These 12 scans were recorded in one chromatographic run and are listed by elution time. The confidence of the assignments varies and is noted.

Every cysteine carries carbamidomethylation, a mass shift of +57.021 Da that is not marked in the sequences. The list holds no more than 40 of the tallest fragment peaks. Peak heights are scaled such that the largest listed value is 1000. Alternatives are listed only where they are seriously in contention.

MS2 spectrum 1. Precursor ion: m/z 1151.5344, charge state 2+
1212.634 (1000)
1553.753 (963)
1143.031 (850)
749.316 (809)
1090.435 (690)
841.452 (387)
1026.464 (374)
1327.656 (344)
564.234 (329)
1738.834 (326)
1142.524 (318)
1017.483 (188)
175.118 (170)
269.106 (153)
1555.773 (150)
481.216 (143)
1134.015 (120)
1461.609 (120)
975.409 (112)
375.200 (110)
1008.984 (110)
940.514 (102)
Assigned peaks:
175.12	y1
269.11	b2
375.20	y3
564.23	b5
749.32	b7
841.45	y8
940.51	y9
975.41	b9
1017.48	y20++
1090.44	b10
1142.52	precursor-H2O++
1143.03	precursor-NH3++
1212.63	y12
1327.66	y13
1461.61	b14
1553.75	y15
1738.83	y17
Possible peptides:
1. HMTGHGQPEN[+0.9840]GTNVGPAQIAER (fairly confident)

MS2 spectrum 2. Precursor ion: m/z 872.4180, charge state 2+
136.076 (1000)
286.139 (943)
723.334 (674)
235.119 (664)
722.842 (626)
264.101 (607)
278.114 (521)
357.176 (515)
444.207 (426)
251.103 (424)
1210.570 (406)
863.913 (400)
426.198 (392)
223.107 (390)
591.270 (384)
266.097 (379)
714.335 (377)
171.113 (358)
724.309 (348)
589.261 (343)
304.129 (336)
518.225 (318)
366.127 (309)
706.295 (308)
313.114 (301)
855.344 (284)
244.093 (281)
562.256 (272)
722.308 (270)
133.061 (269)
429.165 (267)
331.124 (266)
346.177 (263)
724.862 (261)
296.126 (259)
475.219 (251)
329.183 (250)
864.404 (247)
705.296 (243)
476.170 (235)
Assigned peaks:
133.06	y1
136.08	immonium Y
171.11	b2
244.09	int(GDA)
278.11	y2-H2O
286.14	int(LGD)
296.13	y2
331.12	int(GDAS)
357.18	int(LGDA)
366.13	y3-NH3
714.34	y13-NH3++
722.31	y7-NH3
722.84	y13++
724.86	b14++
863.91	precursor-NH3++
1210.57	y11
Possible peptides:
1. LGEPHSIDRLGDASYN (fairly confident)

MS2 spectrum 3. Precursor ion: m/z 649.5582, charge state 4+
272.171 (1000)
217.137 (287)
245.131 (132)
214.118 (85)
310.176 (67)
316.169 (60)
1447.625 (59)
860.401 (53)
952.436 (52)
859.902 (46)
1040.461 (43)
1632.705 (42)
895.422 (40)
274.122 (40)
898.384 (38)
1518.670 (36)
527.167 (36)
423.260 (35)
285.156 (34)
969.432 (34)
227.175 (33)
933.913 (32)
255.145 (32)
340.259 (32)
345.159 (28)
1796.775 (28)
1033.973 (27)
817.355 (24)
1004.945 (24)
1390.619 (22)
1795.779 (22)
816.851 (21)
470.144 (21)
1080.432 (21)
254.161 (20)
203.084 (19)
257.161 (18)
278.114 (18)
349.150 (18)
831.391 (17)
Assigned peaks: no assignments
Possible peptides: unassigned

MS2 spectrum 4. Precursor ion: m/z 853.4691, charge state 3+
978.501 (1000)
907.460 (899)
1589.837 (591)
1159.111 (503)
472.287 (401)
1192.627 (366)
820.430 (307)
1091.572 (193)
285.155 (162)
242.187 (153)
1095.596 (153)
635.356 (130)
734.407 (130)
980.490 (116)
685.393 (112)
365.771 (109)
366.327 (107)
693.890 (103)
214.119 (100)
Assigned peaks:
242.19	b2
472.29	y4
635.36	y5
685.39	b7
734.41	b15++
820.43	y7
907.46	y8
978.50	y9
1091.57	y10
1159.11	y23++
1192.63	y11
1589.84	y15
Possible peptides:
1. IKGASIN[+0.9840]GVKPTAQTIASGQYPLSR (leaning)

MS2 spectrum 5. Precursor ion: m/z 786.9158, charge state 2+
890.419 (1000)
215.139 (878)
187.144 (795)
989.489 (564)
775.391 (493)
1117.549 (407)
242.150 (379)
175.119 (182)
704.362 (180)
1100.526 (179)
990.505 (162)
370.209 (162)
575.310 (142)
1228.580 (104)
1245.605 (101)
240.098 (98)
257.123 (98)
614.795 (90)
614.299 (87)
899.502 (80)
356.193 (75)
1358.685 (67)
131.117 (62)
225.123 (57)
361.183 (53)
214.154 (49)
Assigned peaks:
175.12	y1
187.14	a2
214.15	int(IQ-CO)
215.14	b2
242.15	int(IQ)
257.12	int(QQ)
356.19	int(QQV)
361.18	y3
370.21	int(IQQ)
575.31	y5
614.30	y11-H2O++
614.80	y11-NH3++
704.36	y6
775.39	y7
890.42	y8
989.49	y9
1100.53	y10-NH3
1117.55	y10
1228.58	y11-NH3
1245.61	y11
1358.69	y12
Possible peptides:
1. TIIQQVN[+0.9840]AELTGER (confident)

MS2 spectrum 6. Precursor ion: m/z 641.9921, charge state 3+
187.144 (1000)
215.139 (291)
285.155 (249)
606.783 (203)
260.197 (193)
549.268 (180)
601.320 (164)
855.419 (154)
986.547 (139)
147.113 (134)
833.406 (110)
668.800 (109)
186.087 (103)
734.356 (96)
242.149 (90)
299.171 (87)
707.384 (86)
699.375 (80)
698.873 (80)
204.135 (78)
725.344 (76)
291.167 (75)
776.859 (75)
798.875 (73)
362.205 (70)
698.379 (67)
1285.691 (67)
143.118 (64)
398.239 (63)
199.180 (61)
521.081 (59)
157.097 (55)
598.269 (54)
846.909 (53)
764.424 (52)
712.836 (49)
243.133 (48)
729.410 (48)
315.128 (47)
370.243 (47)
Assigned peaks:
147.11	y1
187.14	a2
204.14	y2
215.14	b2
243.13	int(IE)
291.17	y3
362.21	y4
725.34	y15-H2O++
734.36	y15++
798.88	y16++
846.91	y17-NH3++
855.42	y17++
Possible peptides:
1. TIIETAAAPTEAEIIASGK, carrying a calcium ion in place of two protons (+37.947 Da) at an undetermined site (tentative)

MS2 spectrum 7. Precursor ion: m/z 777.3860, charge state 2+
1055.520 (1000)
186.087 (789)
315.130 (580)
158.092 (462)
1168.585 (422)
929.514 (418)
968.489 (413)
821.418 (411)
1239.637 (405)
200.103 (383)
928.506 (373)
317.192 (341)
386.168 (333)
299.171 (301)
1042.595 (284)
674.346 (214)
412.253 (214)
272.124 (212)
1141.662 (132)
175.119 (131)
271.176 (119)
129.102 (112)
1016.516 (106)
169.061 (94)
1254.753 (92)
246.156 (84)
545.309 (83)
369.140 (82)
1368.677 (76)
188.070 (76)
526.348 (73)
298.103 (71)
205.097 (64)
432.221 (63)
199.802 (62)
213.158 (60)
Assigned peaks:
158.09	a2
169.06	b2-NH3
175.12	y1
186.09	b2
246.16	y2
272.12	int(AEA)
298.10	b3-NH3
315.13	b3
317.19	y3
369.14	b4-NH3
386.17	b4
432.22	y4
545.31	y5
674.35	y6
821.42	y7
968.49	y8
1055.52	y9
1239.64	y11
1368.68	y12
Possible peptides:
1. NAEALSFFELDAAR (confident)

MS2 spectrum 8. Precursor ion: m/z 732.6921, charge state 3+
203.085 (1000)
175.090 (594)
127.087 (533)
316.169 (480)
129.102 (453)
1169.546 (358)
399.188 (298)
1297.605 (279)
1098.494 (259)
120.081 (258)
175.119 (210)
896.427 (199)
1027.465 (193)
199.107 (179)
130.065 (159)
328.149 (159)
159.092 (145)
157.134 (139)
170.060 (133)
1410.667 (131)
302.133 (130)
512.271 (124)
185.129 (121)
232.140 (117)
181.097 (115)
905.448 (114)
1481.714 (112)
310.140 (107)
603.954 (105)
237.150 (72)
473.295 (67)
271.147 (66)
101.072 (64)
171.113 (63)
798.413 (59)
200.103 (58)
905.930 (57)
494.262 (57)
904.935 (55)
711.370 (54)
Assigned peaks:
101.07	immonium Q
120.08	immonium F
157.13	int(LA-CO)
171.11	int(PT-CO)
175.09	a2
175.12	y1
181.10	int(PT-H2O)
185.13	int(LA)
199.11	int(PT)
200.10	int(QA)
203.09	b2
232.14	y2
302.13	int(TEA)
310.14	int(PTE-H2O)
316.17	b3
328.15	int(PTE)
399.19	int(APTE)
512.27	int(PTEAL)
896.43	y7
904.94	y16++
1027.47	y8
1098.49	y9
1169.55	y10
1297.61	y11
1410.67	y12
1481.71	y13
Possible peptides:
1. AMLAPTEALQAAMFEEMKGR with an M+1 precursor (confident)

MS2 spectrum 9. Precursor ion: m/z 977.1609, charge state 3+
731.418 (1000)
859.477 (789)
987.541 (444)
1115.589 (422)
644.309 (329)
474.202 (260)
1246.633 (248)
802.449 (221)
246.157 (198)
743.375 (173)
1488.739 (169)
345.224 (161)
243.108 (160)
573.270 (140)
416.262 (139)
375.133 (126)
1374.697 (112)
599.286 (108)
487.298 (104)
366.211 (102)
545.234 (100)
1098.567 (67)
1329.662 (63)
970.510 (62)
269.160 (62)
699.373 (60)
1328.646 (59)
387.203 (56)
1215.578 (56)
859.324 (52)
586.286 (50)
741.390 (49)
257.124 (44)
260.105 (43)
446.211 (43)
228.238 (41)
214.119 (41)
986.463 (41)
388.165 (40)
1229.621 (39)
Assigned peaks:
214.12	b3
243.11	int(NQ)
246.16	y2
257.12	int(QQ)
260.11	int(QM)
345.22	y3
366.21	y7++
375.13	int(GGME)
387.20	int(APFA)
388.17	int(QMQ)
416.26	y4
474.20	b5
487.30	y5
573.27	b6
644.31	b7
731.42	y7
743.38	b8
802.45	y8
859.48	y9
970.51	y10-NH3
986.46	b11
987.54	y10
1098.57	y11-NH3
1115.59	y11
1215.58	b13
1229.62	y12-NH3
1246.63	y12
1328.65	b14
1374.70	y13
1488.74	y14
Possible peptides:
1. VGGMEVAVN[+0.9840]GATQLINQMQQGAPFAAVAR (fairly confident)

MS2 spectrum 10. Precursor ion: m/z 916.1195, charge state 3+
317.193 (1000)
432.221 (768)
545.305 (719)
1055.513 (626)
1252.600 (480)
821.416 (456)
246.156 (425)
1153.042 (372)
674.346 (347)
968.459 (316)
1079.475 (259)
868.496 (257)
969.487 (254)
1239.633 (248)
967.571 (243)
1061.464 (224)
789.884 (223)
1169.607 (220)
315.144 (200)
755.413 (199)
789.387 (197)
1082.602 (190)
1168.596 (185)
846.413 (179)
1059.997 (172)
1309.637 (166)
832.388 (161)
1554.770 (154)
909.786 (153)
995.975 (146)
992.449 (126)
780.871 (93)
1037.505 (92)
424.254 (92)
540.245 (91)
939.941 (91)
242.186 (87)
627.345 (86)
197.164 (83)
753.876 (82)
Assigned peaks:
242.19	b2
246.16	y2
315.14	int(QW)
317.19	y3
424.25	b4-NH3
432.22	y4
545.31	y5
674.35	y6
755.41	b6
780.87	b14-H2O++
789.88	b14++
821.42	y7
846.41	b15++
868.50	b7
967.57	b8
1037.51	y9-H2O
1055.51	y9
1082.60	b9
1168.60	y10
1169.61	y10 M+1
1239.63	y11
1309.64	y23++
Possible peptides:
1. KIAQWQLVDSNAEALSFFELDAAR plus an aluminium ion in place of three protons (+23.958 Da), site not determined (fairly confident)

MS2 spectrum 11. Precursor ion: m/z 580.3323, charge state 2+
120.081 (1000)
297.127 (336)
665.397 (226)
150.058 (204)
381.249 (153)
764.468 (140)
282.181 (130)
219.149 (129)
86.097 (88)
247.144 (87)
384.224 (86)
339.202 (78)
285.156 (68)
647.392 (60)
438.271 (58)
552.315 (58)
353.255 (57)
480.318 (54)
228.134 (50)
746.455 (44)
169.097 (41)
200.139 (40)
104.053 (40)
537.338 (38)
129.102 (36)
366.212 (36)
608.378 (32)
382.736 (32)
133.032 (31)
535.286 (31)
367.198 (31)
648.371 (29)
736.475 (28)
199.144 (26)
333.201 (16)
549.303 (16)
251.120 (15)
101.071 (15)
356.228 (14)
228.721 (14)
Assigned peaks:
86.10	immonium L/I
101.07	a1
104.05	immonium M
120.08	immonium F
150.06	y1
169.10	int(PA)
199.14	int(VV)
200.14	a2
219.15	int(VF-CO)
228.13	b2
247.14	int(VF)
282.18	int(PAL)
285.16	b3
297.13	y2
356.23	a4
366.21	b4-H2O
367.20	b4-NH3
381.25	int(VPAL)
384.22	b4
480.32	int(PALVV)
535.29	b6-NH3
552.32	b6
647.39	b7-H2O
648.37	b7-NH3
665.40	b7
736.48	a8
746.46	b8-H2O
764.47	b8
Possible peptides:
1. QVGVPALVVFM (confident)

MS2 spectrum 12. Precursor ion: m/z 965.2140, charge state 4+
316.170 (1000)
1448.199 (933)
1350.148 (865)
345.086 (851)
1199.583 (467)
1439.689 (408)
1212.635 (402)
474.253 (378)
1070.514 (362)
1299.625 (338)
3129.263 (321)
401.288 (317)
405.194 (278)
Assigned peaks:
316.17	b3
401.29	y3
405.19	int(AWF)
1199.58	y23++
1299.63	y25++
1350.15	y26++
1439.69	y28-NH3++
1448.20	y28++
Possible peptides:
1. MIAWFGGAEPVTAEGAMALASAYQAIGQNPQATDLIR with a calcium ion in place of two protons (+37.947 Da); the site is not settled (tentative)

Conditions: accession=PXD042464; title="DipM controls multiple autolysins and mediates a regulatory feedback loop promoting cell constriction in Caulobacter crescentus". This one is from Caulobacter vibrioides. Conditions of this sample: strain: NA1000 derivative; material: cells; extract: anti-FLAG co-immunoprecipitation after formaldehyde crosslinking. The proteins had been digested by trypsin. Spectra were acquired by HCD fragmentation; the instrument was Q Exactive Plus.